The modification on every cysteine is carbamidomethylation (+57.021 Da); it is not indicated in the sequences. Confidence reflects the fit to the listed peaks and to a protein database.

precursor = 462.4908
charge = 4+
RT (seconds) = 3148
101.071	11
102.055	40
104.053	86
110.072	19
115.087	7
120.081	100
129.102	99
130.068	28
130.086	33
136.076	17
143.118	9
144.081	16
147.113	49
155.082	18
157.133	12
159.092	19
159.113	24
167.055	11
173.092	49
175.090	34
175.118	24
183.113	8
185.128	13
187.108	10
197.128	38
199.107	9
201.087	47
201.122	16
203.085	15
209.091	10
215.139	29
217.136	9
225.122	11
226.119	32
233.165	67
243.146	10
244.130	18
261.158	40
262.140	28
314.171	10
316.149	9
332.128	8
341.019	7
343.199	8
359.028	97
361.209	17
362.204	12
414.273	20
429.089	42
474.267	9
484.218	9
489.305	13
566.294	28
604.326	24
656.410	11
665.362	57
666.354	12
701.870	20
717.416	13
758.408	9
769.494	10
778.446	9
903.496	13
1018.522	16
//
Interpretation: MAELAANKDWLDKVDK
Assignment confidence: almost certain, 99%
Not ruled out: none in contention
Mods: none; Monoisotopic mass: 1845.9295 Da; Precursor mass error: +2.5 ppm; From protein: Spectrin beta chain, non-erythrocytic 2 (SPTBN2, O15020); Taxon: Homo sapiens; Order not fixed by the main ion series: M1-A2, A6-K8
Ion assignments: imm E (102.055); imm M (104.053); y1-H2O (129.102); y1-NH3 (130.086); y1 (147.113); imm W (159.092); a2 (175.090); b2 (203.085); y2-H2O (244.130); y2 (262.140); int AEL (314.171); b3 (332.128); y3-H2O (343.199); y3 (361.209); y4 (489.305); y5 (604.326); y11++ (666.354); y12++ (701.870); y6 (717.416); y13++ (758.408); y7 (903.496); y8 (1018.522)

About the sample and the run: The origin of the sample is Homo sapiens. Sample details: material: liver tissue; method: LC-MS/MS, Q Exactive HF. Fragmentation type: HCD.